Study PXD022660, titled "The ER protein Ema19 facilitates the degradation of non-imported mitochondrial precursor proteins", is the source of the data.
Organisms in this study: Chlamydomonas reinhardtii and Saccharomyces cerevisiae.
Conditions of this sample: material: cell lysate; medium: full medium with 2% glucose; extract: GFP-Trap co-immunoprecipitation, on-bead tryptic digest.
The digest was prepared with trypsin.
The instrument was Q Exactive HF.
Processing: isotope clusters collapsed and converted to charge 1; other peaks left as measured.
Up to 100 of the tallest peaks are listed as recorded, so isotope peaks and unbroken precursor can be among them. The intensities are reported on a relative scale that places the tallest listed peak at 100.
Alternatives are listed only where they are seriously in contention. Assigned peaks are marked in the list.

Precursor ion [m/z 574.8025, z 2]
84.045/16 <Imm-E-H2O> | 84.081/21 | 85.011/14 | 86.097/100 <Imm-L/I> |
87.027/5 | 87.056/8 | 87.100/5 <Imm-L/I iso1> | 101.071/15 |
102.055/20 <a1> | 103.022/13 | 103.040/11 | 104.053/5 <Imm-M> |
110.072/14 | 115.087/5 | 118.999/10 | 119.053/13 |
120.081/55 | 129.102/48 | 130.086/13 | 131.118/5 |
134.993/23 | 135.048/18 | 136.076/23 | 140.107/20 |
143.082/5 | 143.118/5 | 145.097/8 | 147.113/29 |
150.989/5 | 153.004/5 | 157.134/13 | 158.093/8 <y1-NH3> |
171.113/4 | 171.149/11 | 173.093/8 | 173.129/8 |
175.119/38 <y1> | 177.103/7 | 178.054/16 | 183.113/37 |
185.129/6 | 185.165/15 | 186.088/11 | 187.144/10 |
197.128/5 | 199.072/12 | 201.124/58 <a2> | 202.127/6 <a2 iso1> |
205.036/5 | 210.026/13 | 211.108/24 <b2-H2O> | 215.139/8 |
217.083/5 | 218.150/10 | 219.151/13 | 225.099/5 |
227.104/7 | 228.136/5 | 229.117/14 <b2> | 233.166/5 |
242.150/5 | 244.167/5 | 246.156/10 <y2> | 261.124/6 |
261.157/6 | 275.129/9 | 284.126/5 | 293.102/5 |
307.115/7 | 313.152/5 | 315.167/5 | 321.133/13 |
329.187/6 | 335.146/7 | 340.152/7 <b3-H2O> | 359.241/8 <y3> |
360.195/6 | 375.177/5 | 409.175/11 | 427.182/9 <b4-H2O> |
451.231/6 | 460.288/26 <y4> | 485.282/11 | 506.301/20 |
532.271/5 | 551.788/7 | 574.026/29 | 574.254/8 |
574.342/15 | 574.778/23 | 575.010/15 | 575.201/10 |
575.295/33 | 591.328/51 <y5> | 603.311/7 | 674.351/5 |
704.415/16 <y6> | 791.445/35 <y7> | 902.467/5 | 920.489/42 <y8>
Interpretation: EVESLMTLAR (0.99)
Precursor error: -0.2 ppm | Cleavages seen: 8 of 9 | Source protein: Dehydrodolichyl diphosphate synthase complex subunit RER2 (RER2, P35196) | Protein's organism: Saccharomyces cerevisiae